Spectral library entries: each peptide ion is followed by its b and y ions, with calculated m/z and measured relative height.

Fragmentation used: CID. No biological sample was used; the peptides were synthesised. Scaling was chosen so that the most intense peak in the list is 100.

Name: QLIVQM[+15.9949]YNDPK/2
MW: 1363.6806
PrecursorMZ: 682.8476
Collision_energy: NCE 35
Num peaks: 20
242.150 12 b(2)
244.166 50 y(2)
355.234 25 b(3)
359.193 6 y(3)
454.302 19 b(4)
456.200 25 y(7)^2
473.235 6 y(4)
505.734 12 y(8)^2
562.276 12 y(9)^2
618.818 25 y(10)^2
636.299 31 y(5)
729.396 6 b(6)
783.334 31 y(6)
892.460 6 b(7)
911.393 100 y(7)
1006.503 12 b(8)
1010.461 50 y(8)
1121.530 31 b(9)
1123.545 25 y(9)
1218.582 6 b(10)

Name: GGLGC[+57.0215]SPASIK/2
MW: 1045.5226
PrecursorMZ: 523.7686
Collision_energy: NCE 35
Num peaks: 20
228.134 13 b(3)
258.163 1 y(5)^2
260.197 8 y(2)
285.156 17 b(4)
347.229 13 y(3)
381.694 5 y(7)^2
410.205 8 y(8)^2
418.266 3 y(4)
445.186 27 b(5)
466.747 61 y(9)^2
495.258 6 y(10)^2
515.319 70 y(5)
532.218 4 b(6)
602.351 65 y(6)
700.308 8 b(8)
762.381 55 y(7)
787.340 9 b(9)
819.403 100 y(8)
900.424 19 b(10)
932.487 1 y(9)

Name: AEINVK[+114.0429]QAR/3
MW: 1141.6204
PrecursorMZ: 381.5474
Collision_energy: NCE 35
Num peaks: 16
175.119 2 y(1)
201.087 17 b(2)
246.156 5 y(2)
308.680 14 y(4)^2
314.171 3 b(3)
358.214 11 y(5)^2
374.215 15 y(3)
415.236 20 y(6)^2
428.214 2 b(4)
449.243 2 b(7)^2
471.778 100 y(7)^2
484.762 1 b(8)^2
527.282 8 b(5)
536.299 4 y(8)^2
616.353 3 y(4)
715.421 1 y(5)

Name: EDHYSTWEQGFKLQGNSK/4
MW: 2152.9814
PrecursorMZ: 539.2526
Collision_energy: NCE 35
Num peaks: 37
316.619 3 b(5)^2
367.143 2 b(6)^2
369.537 24 y(10)^3
387.727 7 y(7)^2
405.209 6 y(4)
412.551 31 y(11)^3
460.183 29 b(7)^2
461.261 17 y(8)^2
474.577 33 y(12)^3
489.772 100 y(9)^2
503.553 3 b(12)^3
508.260 4 y(13)^3
524.704 57 b(8)^2
533.268 4 y(5)
545.199 46 b(4)
553.801 77 y(10)^2
583.934 3 b(14)^3
588.733 21 b(9)^2
591.625 1 y(15)^3
602.941 2 b(15)^3
617.244 7 b(10)^2
618.323 46 y(11)^2
632.231 5 b(5)
637.311 4 y(16)^3
646.352 2 y(6)
669.966 3 b(17)^3
675.654 1 y(17)^3
690.778 2 b(11)^2
711.362 10 y(12)^2
733.279 11 b(6)
754.826 2 b(12)^2
761.886 1 y(13)^2
811.368 1 b(13)^2
903.908 2 b(15)^2
919.358 16 b(7)
921.515 3 y(8)
1048.401 5 b(8)

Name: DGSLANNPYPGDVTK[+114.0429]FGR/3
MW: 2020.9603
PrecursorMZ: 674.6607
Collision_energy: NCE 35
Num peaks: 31
232.140 2 y(2)
260.088 2 b(3)
311.177 1 y(4)^2
361.701 5 y(5)^2
373.172 3 b(4)
379.209 10 y(3)
411.235 4 y(6)^2
444.209 7 b(5)
468.749 3 y(7)^2
497.259 3 y(8)^2
545.786 100 y(9)^2
558.252 5 b(6)
621.347 9 y(4)
627.317 7 y(10)^2
722.394 12 y(5)
732.865 24 y(12)^2
769.348 6 b(8)
789.887 51 y(13)^2
821.463 5 y(6)
822.387 8 b(15)^2
825.405 40 y(14)^2
881.947 12 y(15)^2
895.921 3 b(16)^2
924.432 2 b(17)^2
925.463 5 y(16)^2
932.411 10 b(9)
936.490 3 y(7)
953.974 2 y(17)^2
993.511 4 y(8)
1090.564 29 y(9)
1201.512 3 b(12)

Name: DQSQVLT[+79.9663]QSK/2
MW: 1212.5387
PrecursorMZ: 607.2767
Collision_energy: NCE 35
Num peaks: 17
234.145 3 y(2)
244.093 14 b(2)
331.125 2 b(3)
362.203 4 y(3)
442.218 2 y(7)^2
459.183 4 b(4)
485.734 4 y(8)^2
543.217 32 y(4)
549.763 22 y(9)^2
558.252 100 b(5)
656.302 19 y(5)
671.336 13 b(6)
755.370 13 y(6)
883.428 4 y(7)
970.461 24 y(8)
980.408 1 b(8)
1067.441 3 b(9)

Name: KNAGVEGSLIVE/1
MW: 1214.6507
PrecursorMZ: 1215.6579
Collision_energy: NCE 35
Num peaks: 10
470.272 5 b(5)
599.315 13 b(6)
656.336 4 b(7)
743.368 5 b(8)
746.393 1 y(7)
856.452 23 b(9)
969.536 70 b(10)
973.520 2 y(10)
1068.605 100 b(11)
1087.563 4 y(11)

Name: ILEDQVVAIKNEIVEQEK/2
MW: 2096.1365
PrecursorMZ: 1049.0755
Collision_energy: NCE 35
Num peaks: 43
356.218 1 b(3)
404.214 7 y(3)
471.245 5 b(4)
533.257 17 y(4)
555.332 2 b(10)^2
599.304 11 b(5)
612.353 2 b(11)^2
632.325 26 y(5)
650.859 1 y(11)^2
698.372 22 b(6)
700.393 4 y(12)^2
733.417 1 b(13)^2
745.409 15 y(6)
749.927 2 y(13)^2
782.951 2 b(14)^2
797.440 16 b(7)
813.957 34 y(14)^2
847.472 3 b(15)^2
868.477 42 b(8)
871.470 29 y(15)^2
874.452 10 y(7)
911.501 3 b(16)^2
935.991 26 y(16)^2
976.023 6 b(17)^2
981.562 35 b(9)
988.495 49 y(8)
992.534 15 y(17)^2
1109.656 2 b(10)
1116.589 100 y(9)
1223.699 8 b(11)
1229.674 54 y(10)
1300.711 97 y(11)
1352.742 11 b(12)
1399.779 68 y(12)
1465.826 10 b(13)
1498.848 17 y(13)
1564.895 15 b(14)
1626.906 3 y(14)
1693.937 8 b(15)
1741.933 2 y(15)
1821.996 4 b(16)
1870.976 1 y(16)
1951.038 3 b(17)

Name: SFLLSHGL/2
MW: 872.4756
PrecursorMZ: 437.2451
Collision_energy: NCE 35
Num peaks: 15
189.123 1 y(2)
207.111 59 y(4)^2
235.108 52 b(2)
320.195 7 y(6)^2
326.182 4 y(3)
348.192 34 b(3)
371.698 13 b(7)^2
393.729 2 y(7)^2
413.214 34 y(4)
461.276 13 b(4)
526.298 50 y(5)
548.308 2 b(5)
639.382 100 y(6)
685.367 3 b(6)
742.388 3 b(7)

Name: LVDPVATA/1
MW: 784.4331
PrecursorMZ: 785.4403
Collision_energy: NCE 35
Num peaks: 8
328.187 2 b(3)
425.239 3 b(4)
458.261 44 y(5)
524.308 19 b(5)
573.288 25 y(6)
595.345 75 b(6)
672.356 2 y(7)
696.393 100 b(7)